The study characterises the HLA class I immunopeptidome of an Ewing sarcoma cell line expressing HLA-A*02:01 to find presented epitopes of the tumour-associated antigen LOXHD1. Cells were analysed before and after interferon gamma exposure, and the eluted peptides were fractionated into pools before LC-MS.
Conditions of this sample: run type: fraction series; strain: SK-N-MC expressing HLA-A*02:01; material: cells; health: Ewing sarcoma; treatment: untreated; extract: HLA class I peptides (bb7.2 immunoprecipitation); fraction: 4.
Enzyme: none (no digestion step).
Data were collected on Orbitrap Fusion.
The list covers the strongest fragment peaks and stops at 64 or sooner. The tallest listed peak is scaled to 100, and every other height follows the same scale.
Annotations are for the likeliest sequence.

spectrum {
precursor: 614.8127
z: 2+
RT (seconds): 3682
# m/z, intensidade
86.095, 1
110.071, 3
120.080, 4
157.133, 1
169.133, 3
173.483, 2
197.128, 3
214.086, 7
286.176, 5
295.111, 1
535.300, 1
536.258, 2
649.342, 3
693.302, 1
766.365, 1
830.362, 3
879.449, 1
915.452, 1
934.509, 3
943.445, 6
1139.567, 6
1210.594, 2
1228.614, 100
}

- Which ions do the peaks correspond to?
  y3 at 286.176, y9 at 934.509, b2 at 295.111, b6 at 693.302, b7 at 830.362, b8 at 943.445, b10 at 1139.567, b7-CH4SO at 766.365, b8-CH4SO at 879.449, a8 at 915.452, precursor at 1228.614, imm. L/I at 86.095, imm. H at 110.071, imm. F at 120.080

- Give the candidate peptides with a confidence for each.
  1. FM(+15.99)NGNIHIPVA [0.99]

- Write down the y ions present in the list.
  y3 and y9.

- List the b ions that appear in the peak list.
  b2, b6, b7, b8 and b10.

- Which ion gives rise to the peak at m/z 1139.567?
  m/z 1139.567 is assigned as b10, that is, the first 10 residues (FMNGNIHIPV), charge 1+.

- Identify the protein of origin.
  Transcriptional regulator QRICH1 (QRICH1, Q2TAL8), residues 388 to 398.